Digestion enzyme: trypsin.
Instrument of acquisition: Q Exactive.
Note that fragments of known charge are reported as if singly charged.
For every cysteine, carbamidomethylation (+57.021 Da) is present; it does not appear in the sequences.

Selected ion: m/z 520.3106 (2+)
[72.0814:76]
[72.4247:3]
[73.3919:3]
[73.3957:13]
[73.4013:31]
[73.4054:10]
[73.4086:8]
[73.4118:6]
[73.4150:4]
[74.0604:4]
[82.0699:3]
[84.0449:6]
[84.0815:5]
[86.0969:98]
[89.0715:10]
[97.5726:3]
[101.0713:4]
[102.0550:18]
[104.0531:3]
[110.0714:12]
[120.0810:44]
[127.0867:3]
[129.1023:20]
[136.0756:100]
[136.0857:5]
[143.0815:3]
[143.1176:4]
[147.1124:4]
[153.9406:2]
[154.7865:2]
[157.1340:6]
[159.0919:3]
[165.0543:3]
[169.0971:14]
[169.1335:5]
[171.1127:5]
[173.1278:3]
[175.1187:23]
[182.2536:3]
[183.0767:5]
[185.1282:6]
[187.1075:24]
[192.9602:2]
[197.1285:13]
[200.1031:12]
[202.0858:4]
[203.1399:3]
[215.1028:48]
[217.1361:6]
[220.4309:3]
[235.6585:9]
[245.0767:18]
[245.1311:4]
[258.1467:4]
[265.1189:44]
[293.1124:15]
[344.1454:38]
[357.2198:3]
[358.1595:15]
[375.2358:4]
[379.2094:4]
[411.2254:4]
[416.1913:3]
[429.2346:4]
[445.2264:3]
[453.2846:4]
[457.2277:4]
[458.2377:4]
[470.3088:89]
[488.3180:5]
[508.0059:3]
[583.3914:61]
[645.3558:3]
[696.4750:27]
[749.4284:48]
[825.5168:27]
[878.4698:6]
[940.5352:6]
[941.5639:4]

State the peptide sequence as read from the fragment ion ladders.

For the precursor at m/z 520.3106 in charge state 2+, the neutral mass is 1038.607 Da.

y ladder, starting at 19.018 for water plus a proton, read from the C-terminus:
y1 175.1187: +156.1009 = R
y(n) 470.3088: +295.1901 = an unresolved gap
y(n) 583.3914: +113.0826 = L/I
y(n) 696.4750: +113.0836 = L/I
y(n) 825.5168: +129.0418 = E
y(n) 940.5352: +115.0184 = D
Subtract the last y ion from the whole peptide (MH+): 99.08 = V

The b series goes from the N-terminus, and its starting value is a proton (1.007):
b2 215.1028: +214.0955 = possibly D + V
b3 344.1454: +129.0426 = E
b4 457.2277: +113.0823 = L/I

These steps get as far as VDELL[gap 295.1901]R, leaving the gaps open. Each L may be isoleucine.

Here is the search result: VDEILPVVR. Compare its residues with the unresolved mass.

PVV weighs 295.190, for the gap of 295.1901.
Its calculated mass is 1038.607 Da, and the precursor gives 1038.607.

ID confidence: 99%
Peaks accounted for:
175.1187: y1
470.3088: y4
235.6585: y4^2
583.3914: y5
696.4750: y6
825.5168: y7
940.5352: y8
215.1028: b2
344.1454: b3
457.2277: b4
453.2846: y4-NH3
187.1075: a2
429.2346: a4
169.1335: PV-CO internal
197.1285: PV internal
245.0767: DE internal
358.1595: DEI internal
72.0814: V immonium
84.0449: E-H2O immonium
86.0969: L/I immonium
102.0550: E immonium